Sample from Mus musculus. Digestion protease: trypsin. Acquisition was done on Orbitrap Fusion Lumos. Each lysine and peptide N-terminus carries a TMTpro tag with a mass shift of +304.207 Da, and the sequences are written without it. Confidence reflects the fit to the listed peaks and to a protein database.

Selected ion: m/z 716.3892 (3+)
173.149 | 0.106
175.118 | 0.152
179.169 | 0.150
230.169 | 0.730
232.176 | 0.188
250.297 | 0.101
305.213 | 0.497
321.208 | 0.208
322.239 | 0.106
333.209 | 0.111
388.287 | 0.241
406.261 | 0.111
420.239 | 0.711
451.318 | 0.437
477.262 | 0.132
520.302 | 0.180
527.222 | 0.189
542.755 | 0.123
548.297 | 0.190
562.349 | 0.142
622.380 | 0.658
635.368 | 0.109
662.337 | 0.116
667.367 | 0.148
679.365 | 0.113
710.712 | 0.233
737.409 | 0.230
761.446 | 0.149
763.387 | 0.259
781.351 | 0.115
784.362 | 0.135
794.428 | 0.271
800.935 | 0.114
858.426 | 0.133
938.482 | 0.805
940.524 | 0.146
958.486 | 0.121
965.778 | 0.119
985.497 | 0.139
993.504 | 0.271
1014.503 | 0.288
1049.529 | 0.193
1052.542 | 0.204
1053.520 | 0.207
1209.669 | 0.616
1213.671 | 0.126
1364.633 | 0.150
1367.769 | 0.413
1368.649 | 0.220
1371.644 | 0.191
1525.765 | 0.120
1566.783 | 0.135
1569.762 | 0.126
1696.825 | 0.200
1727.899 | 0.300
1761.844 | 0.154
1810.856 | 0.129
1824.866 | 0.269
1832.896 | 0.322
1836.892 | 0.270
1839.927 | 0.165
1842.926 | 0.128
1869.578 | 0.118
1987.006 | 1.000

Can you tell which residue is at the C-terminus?
Lysine [K].

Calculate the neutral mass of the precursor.
2146.146 Da, calculated as (m/z − 1.00728) × 3.

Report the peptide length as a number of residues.
Its length is 13 residues.

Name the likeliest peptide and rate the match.
DGANKDGSGDGNK
ID confidence: confident, 99%

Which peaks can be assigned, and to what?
[(451.318, "y1"), (622.380, "y3"), (737.409, "y4"), (794.428, "y5"), (938.482, "y7"), (1727.899, "y12"), (420.239, "b1"), (477.262, "b2"), (548.297, "b3"), (662.337, "b4"), (1209.669, "b6"), (1525.765, "b10"), (763.387, "b10(2+)"), (1696.825, "b12"), (520.302, "a3"), (710.712, "p-NH3(3+)"), (305.213, "tag ion")]

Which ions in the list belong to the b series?
b1, b2, b3, b4, b6, b10 and b12.

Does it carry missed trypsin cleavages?
Total missed: 1 (after K5).

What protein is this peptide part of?
ATP-dependent clpX-like chaperone, mitochondrial (Clpx, Q9JHS4), residues 69 to 81.

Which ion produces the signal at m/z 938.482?
m/z 938.482 is due to y7, that is, the last 7 residues (GSGDGNK), charge 1+.